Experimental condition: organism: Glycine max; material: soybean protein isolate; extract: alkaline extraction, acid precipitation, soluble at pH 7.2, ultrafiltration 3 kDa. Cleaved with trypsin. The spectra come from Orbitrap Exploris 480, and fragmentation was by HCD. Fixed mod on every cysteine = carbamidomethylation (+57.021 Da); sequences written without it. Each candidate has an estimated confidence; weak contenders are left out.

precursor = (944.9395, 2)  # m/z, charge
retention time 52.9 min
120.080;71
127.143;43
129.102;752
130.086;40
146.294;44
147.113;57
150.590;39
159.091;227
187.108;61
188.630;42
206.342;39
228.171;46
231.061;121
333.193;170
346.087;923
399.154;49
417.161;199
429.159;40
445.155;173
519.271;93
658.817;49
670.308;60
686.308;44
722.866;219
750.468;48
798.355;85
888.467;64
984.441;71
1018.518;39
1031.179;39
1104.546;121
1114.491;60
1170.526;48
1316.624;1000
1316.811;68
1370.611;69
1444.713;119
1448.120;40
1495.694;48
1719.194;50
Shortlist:
  DDDVKPDSELQQWWK	99%
Modified residues: none
Chemical formula: C84H121N21O29
Error: +0.3 ppm
Matched intensity: 83%
Bond coverage: 11 of 14
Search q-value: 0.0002
Precursor neutral mass: 1887.864 Da
Assigned peaks: y1-H2O at 129.102, y1-NH3 at 130.086, y1 at 147.113, immonium W at 159.091, int(VK) at 228.171, b2 at 231.061, y2 at 333.193, b3 at 346.087, a4 at 417.161, int(PDSE) at 429.159, b4 at 445.155, y3 at 519.271, y10^2 at 658.817, b6 at 670.308, y11^2 at 722.866, y6 at 888.467, y8 at 1104.546, b10 at 1114.491, y10 at 1316.624, b12 at 1370.611, y11 at 1444.713